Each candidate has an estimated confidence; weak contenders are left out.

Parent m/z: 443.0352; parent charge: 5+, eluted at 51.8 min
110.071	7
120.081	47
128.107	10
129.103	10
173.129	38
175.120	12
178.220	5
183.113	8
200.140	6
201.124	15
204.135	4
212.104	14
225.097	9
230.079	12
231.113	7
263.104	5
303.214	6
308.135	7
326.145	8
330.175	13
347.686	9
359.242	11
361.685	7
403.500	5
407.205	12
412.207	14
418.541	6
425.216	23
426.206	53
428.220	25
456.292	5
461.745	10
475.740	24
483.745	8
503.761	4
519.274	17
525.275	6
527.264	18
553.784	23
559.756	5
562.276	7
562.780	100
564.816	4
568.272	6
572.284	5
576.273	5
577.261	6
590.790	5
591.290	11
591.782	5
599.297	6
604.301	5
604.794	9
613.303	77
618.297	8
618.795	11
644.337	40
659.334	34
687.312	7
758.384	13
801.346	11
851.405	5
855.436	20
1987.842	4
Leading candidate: LREEGHEVVGVFTVPDKDGK
Match confidence: strong, 90%
Identified fragments:
* 110.071 = imm. H
* 120.081 = imm. F
* 129.103 = y1-H2O
* 204.135 = y2
* 330.175 = y6²⁺
* 361.685 = b6²⁺
* 426.206 = b7²⁺
* 475.740 = b8²⁺
* 503.761 = y9²⁺
* 525.275 = b9²⁺
* 553.784 = b10²⁺
* 568.272 = b5-NH3
* 659.334 = y6
* 851.405 = b7
Further peaks fit a co-eluting peptide: HSTVFDNLPNPEDRK (4+), giving b2 225.097, y2 303.214, b3 326.145, b4 425.216, b5 572.284, y5 644.337, b6 687.312, y6 758.384, y7 855.436

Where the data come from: Protease: trypsin. MS/MS on Orbitrap Fusion Lumos, fragmentation by HCD.